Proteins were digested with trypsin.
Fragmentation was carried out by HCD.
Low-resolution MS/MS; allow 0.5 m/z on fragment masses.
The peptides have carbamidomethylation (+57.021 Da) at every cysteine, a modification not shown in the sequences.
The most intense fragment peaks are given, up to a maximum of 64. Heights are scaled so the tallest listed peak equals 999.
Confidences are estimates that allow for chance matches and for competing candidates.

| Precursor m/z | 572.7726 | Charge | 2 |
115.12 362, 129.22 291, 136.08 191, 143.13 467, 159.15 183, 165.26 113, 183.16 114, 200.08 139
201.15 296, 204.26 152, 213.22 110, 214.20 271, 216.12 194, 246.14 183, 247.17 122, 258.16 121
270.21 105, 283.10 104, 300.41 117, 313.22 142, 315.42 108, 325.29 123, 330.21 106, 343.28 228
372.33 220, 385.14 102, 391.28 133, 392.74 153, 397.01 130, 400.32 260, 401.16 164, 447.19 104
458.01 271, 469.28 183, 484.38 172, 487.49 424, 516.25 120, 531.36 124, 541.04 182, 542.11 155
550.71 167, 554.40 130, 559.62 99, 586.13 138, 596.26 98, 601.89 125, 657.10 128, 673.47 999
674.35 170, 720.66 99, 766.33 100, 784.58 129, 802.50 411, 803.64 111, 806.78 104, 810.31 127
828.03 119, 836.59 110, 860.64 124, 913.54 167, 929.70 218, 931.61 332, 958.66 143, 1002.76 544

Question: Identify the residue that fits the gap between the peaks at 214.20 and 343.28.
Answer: Here the gap is 129.08, a match for glutamate (E) with its residue mass of 129.04.

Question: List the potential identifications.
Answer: AAAEEWSPQR
Confidence in the match: 0.99

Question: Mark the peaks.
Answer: {"400.32": "y3", "487.49": "y4", "673.47": "y5", "802.50": "y6", "931.61": "y7", "1002.76": "y8", "143.13": "b2", "214.20": "b3", "343.28": "b4", "913.54": "y7-H2O", "325.29": "b4-H2O", "115.12": "a2", "159.15": "imm(W)", "674.35": "y5 13C", "803.64": "y6 13C"}